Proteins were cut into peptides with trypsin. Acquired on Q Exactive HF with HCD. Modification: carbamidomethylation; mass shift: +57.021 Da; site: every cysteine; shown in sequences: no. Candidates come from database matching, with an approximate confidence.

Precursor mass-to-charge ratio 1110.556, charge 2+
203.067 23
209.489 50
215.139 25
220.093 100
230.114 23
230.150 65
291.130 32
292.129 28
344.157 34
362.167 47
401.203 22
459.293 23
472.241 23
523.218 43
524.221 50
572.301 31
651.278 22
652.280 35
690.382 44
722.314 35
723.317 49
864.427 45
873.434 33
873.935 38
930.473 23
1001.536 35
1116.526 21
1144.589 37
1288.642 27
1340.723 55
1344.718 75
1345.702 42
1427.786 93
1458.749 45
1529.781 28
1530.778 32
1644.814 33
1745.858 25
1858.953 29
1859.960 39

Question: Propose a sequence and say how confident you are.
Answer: ITKPYSPDLEGSGIADTIAASN
Certainty: very high, 99%
Next best: none

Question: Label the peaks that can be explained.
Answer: y2-NH3 = 203.07, b2 = 215.14, y2 = 220.09, int AAS = 230.11, y3 = 291.13, y4-H2O = 344.16, y4 = 362.17, int IADT = 401.20, b6 = 690.38, b17-H2O^2 = 864.43, b17^2 = 873.43, b17^2 iso1 = 873.94, b10 = 1144.59, b12 = 1288.64, b14 = 1458.75, b15 = 1529.78, b15 iso1 = 1530.78, b16 = 1644.81, b17 = 1745.86, b18 = 1858.95, b18 iso1 = 1859.96

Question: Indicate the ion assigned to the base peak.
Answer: The ion observed at m/z 220.093 is y2. It represents the last 2 residues (SN), charge 1+.